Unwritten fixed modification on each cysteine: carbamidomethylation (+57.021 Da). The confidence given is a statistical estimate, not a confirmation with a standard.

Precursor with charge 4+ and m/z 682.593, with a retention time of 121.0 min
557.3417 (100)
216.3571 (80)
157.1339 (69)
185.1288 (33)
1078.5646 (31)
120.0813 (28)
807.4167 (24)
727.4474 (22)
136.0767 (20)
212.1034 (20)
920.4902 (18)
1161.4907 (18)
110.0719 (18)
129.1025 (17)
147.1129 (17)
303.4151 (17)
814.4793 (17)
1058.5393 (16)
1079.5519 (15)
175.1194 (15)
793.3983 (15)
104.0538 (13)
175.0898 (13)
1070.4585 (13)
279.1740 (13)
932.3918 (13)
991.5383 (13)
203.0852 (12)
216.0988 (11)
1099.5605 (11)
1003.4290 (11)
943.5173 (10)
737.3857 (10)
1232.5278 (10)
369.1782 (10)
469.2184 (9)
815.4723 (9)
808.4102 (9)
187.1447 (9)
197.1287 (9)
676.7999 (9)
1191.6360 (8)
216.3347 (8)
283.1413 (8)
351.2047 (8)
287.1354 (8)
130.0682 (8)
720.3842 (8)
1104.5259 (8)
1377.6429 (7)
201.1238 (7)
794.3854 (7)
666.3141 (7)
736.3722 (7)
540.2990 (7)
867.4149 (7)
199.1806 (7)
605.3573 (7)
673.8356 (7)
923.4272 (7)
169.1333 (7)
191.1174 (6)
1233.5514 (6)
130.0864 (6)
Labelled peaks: 147.11 y1 +K; 605.36 y5; 720.38 y6 +D; 807.42 y7 +S; 920.49 y8 +L; 991.54 y9 +A; 1078.56 y10 +S; 1191.64 y11 +L; 737.39 y14²⁺ +PNA; 185.13 b2 +AL; 129.10 y1-H2O; 130.09 y1-NH3; 157.13 a2; 283.14 PNA internal; 287.14 TNA internal; 104.05 Imm-M; 110.07 Imm-H
Peptide matches: {"ALTNAVAHVDDM(ox)PNALSALSDLHAHK": "moderate", "ALTNAVAH(ox)VDDMPNALSALSDLHAHK": "very weak"}
The fragments leave the site open.
Precursor neutral mass: 2726.343 Da

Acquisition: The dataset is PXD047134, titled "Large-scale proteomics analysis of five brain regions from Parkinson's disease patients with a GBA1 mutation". This one is from Homo sapiens. Non-targeted proteomics of post-mortem brain tissue from Parkinson's disease patients with a GBA1 mutation, idiopathic Parkinson's disease patients and matched controls. The study asks how protein levels and pathways differ between these groups across five brain regions. Conditions of this sample: material: brain tissue; clinical group: idiopathic Parkinson's disease. Enzyme used for proteolysis: trypsin. Measured on Q Exactive HF (HCD).